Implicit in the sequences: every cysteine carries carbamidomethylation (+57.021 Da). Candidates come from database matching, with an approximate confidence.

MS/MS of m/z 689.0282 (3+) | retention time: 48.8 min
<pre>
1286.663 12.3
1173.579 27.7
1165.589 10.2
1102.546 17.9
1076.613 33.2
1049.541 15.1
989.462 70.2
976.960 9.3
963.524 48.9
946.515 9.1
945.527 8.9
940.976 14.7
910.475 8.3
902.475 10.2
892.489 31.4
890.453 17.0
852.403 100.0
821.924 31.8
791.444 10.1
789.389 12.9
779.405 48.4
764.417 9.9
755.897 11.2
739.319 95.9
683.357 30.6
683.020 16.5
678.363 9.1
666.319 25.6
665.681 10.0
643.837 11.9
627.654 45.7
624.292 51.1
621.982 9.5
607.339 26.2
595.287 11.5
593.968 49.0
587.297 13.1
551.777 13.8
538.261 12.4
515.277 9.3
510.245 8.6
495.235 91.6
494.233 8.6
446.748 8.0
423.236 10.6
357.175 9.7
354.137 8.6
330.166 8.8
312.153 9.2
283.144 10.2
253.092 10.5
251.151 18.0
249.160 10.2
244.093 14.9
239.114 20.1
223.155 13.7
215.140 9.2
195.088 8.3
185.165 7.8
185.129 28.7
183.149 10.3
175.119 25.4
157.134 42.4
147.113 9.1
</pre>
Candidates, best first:
  ALTHDQIIAIHIDNGFMR 0.99
Monoisotopic mass: 2064.0575 Da | Mass error: +2.6 ppm | Intensity explained: 83% | Bonds covered: 14 of 17 | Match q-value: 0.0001 | Taxon: Psylliodes chrysocephalus
Matched peaks:
| m/z | ion |
|---|---|
| 175.119 | y_1+ |
| 510.245 | y_4+ |
| 624.292 | y_5+ |
| 739.319 | y_6+ |
| 852.403 | y_7+ |
| 989.462 | y_8+ |
| 495.235 | y_8++ |
| 1102.546 | y_9+ |
| 551.777 | y_9++ |
| 1173.579 | y_10+ |
| 587.297 | y_10++ |
| 1286.663 | y_11+ |
| 643.837 | y_11++ |
| 821.924 | y_14++ |
| 890.453 | y_15++ |
| 593.968 | y_15+++ |
| 940.976 | y_16++ |
| 627.654 | y_16+++ |
| 185.129 | b_2+ |
| 423.236 | b_4+ |
| 538.261 | b_5+ |
| 666.319 | b_6+ |
| 779.405 | b_7+ |
| 892.489 | b_8+ |
| 446.748 | b_8++ |
| 963.524 | b_9+ |
| 1076.613 | b_10+ |
| 607.339 | b_11++ |
| 755.897 | y_13-NH3++ |
| 157.134 | a_2+ |
| 683.020 | precursor-H2O+++ |
| 683.357 | precursor-NH3+++ |
| 215.140 | LT internal |
| 223.155 | IH-CO internal |
| 239.114 | TH internal |
| 244.093 | DQ internal |
| 251.151 | IH internal |
| 253.092 | HD internal |
| 357.175 | DQI internal |
| 494.233 | HDQI internal |

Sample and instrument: Species sampled: Psylliodes chrysocephalus. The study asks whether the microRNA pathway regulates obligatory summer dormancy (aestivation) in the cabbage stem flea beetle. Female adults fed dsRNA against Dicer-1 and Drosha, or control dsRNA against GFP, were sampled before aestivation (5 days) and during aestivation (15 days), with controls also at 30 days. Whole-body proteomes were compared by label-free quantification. Experimental condition: material: whole body, adult females (pool of 4). Proteolytic enzyme: trypsin. Instrument used: Q Exactive. Fragmentation used: HCD.